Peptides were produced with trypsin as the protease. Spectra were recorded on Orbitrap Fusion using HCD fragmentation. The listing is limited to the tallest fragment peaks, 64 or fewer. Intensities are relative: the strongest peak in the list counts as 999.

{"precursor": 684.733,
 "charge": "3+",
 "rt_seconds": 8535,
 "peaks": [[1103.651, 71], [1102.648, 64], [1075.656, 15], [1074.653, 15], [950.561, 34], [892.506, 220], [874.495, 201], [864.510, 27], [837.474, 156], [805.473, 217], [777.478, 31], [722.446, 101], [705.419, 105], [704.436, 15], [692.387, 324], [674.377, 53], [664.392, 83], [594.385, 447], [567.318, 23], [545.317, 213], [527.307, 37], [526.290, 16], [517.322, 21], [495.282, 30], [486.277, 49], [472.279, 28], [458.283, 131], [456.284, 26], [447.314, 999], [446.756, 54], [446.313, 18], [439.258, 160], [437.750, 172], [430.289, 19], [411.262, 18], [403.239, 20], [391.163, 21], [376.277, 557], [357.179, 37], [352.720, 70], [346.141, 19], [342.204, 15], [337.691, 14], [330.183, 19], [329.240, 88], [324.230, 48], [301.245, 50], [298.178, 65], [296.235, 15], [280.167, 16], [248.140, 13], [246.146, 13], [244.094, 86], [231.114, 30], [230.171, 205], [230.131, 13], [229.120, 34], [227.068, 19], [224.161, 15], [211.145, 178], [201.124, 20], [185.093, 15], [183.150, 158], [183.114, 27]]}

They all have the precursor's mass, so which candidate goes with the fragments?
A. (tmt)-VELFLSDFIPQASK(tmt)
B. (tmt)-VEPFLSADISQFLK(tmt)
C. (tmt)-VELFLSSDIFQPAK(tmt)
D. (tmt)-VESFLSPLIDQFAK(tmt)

The answer is (tmt)-VESFLSPLIDQFAK(tmt), option D. Matched b and y fragment ions: 3 for A, 3 for B, 5 for C and 14 for D.

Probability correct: 99%
Matched peaks:
y1 +K(tmt): 376.277
y2 +A: 447.314
y2^2: 224.161
y3 +F: 594.385
y4 +Q: 722.446
y5 +D: 837.474
y6 +I: 950.561
b1 +(tmt)-V: 329.240
b2 +E: 458.283
b3 +S: 545.317
b4 +F: 692.387
b5 +L: 805.473
b6 +S: 892.506
b8 +PL: 1102.648
y4-H2O: 704.436
y4-NH3: 705.419
b3-H2O: 527.307
b4-H2O: 674.377
b6-H2O: 874.495
a1: 301.245
a2: 430.289
a3: 517.322
a4: 664.392
a5: 777.478
a6: 864.510
a8: 1074.653
LS-H2O internal: 183.114
PL-CO internal: 183.150
SP internal: 185.093
LS internal: 201.124
PL internal: 211.145
ID internal: 229.120
DQ internal: 244.094
LSP-H2O internal: 280.167
LSP internal: 298.178
PLI internal: 324.230
LID internal: 342.204
IDQ internal: 357.179
DQF internal: 391.163
LSPL internal: 411.262
PLID internal: 439.258
PLIDQ internal: 567.318
cleaved tag: 230.171
a8+i: 1075.656
b8+i: 1103.651